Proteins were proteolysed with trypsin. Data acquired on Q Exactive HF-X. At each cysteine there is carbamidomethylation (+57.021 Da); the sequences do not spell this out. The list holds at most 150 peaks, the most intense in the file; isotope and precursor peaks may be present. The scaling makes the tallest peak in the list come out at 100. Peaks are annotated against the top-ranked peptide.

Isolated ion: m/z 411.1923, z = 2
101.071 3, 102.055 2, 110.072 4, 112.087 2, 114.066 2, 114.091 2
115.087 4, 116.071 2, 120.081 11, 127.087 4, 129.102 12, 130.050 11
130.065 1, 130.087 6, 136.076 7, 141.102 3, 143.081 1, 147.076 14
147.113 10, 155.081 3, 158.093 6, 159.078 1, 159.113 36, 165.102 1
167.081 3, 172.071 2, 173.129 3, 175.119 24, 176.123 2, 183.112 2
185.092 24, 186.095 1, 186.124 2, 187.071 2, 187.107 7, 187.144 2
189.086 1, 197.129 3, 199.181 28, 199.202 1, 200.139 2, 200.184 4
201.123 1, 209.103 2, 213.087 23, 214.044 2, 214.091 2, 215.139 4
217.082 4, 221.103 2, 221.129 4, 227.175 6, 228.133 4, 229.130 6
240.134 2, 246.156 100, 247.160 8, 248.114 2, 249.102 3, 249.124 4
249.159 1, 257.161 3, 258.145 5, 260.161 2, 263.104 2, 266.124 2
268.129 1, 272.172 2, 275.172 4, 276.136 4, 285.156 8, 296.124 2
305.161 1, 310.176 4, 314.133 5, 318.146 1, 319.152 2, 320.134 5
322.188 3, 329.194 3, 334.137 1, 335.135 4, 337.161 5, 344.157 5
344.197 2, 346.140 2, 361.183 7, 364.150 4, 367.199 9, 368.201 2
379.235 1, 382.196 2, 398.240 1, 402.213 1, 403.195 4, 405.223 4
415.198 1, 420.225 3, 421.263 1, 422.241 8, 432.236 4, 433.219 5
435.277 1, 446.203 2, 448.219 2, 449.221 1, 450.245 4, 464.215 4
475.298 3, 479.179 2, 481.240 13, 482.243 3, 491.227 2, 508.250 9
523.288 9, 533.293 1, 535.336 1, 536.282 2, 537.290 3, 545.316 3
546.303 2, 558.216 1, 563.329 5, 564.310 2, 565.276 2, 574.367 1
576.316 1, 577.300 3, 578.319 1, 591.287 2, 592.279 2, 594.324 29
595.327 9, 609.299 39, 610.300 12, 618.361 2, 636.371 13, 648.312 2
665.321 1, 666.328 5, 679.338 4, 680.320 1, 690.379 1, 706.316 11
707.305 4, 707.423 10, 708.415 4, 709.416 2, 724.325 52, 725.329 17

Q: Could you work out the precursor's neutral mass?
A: 820.370 Da, found by subtracting 1.00728 from the m/z and multiplying the difference by 2.

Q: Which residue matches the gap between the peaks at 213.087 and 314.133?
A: A residue mass of 101.048, that of threonine (T), matches the observed gap of 101.046.

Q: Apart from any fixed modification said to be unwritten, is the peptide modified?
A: No, none.

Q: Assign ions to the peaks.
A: 112.087 = imm R-NH3, 120.081 = imm F, 158.093 = y1-NH3, 159.078 = internal DA-CO, 175.119 = y1, 176.123 = y1 isotope, 185.092 = a2, 186.095 = a2 isotope, 187.071 = internal DA, 189.086 = internal DT-CO, 213.087 = b2, 214.091 = b2 isotope, 217.082 = internal DT, 221.129 = internal TF-CO, 229.130 = y2-NH3, 246.156 = y2, 247.160 = y2 isotope, 249.124 = internal TF, 263.104 = internal FD, 296.124 = b3-H2O, 314.133 = b3, 334.137 = internal FDA, 344.157 = y3-NH3, 346.140 = internal DTF-H2O, 361.183 = y3, 364.150 = internal DTF, 479.179 = internal DTFD, 491.227 = y4-NH3, 508.250 = y4, 558.216 = b5-H2O, 591.287 = y5-H2O, 609.299 = y5, 610.300 = y5 isotope, 706.316 = y6-H2O, 707.305 = y6-NH3, 724.325 = y6, 725.329 = y6 isotope

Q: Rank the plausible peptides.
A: PDTFDAR (confidence 0.99)

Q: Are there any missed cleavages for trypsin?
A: It has none.

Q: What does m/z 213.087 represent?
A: The ion at m/z 213.087 is b2, corresponding to the first 2 residues (PD), charge 1+.